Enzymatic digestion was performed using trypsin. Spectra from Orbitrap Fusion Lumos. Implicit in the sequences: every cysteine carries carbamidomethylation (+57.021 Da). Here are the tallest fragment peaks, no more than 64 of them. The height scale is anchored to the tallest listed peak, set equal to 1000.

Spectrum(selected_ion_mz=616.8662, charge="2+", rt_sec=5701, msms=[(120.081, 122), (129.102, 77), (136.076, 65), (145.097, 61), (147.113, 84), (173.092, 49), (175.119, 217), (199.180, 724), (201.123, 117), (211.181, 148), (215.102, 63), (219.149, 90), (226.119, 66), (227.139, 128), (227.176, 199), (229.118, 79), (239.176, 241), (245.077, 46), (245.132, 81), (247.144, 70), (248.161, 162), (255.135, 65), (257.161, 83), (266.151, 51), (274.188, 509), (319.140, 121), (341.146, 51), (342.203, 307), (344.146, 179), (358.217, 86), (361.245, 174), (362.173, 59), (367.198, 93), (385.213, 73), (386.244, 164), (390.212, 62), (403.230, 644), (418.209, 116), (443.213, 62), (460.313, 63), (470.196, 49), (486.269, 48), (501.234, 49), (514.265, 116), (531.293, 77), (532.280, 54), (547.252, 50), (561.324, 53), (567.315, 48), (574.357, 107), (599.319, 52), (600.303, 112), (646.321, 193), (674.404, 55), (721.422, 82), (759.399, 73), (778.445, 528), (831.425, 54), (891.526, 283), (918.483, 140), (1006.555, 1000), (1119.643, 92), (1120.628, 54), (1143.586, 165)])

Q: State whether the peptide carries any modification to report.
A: The answer is no.

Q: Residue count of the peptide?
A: A total of 11 residues.

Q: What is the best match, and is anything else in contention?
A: IIDIGFNVLTK
Posterior probability: 0.99

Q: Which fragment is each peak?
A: 1006.555 -> y(9), 199.180 -> a(2), 778.445 -> y(7), 342.203 -> b(3), 891.526 -> y(8), 227.176 -> b(2), 361.245 -> y(3), 248.161 -> y(2), 120.081 -> imm. F, 319.140 -> int. GFN, 201.123 -> int. ID-28, 418.209 -> int. GFNV, 574.357 -> y(5), 1119.643 -> y(10), 147.113 -> y(1), 721.422 -> y(6), 229.118 -> int. ID, 129.102 -> y(1)-18, 460.313 -> y(4)
Likely interfering peptide: ATPSVTFPQDELEALTK (3+, m/z 616.32): 173.092 -> b(2), 561.324 -> y(5), 674.404 -> y(6), 918.483 -> y(8), 1143.586 -> y(10)